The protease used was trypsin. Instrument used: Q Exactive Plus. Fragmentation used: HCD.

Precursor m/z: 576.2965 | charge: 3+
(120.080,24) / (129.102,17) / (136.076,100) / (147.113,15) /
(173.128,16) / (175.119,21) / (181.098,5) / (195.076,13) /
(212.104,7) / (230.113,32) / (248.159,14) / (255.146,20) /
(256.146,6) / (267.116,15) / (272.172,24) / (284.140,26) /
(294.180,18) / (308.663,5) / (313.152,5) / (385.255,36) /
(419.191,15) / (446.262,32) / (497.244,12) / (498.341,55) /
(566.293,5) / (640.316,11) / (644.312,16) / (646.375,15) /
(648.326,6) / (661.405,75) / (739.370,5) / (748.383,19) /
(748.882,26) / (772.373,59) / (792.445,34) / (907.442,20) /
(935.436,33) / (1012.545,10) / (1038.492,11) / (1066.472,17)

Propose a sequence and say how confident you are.
ERPNFAGYMYILPR (0.99)

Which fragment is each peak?
imm. Y 136.076, y5 661.405, b7 772.373, y4 498.341, y3 385.255, y6 792.445, b8 935.436, imm. F 120.080, y2 272.172, y1 175.119, a8 907.442, y2-17 255.146, b9 1066.472, b5 644.312, b4 497.244, internal-PN 212.104

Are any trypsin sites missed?
The peptide contains none.

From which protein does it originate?
Gamma-crystallin S (CRYGS, P06504), residues 51 to 64.

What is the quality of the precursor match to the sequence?
Calculation gives m/z 576.2960, hence an error of +0.9 ppm.

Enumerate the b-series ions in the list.
b4, b5, b7, b8 and b9.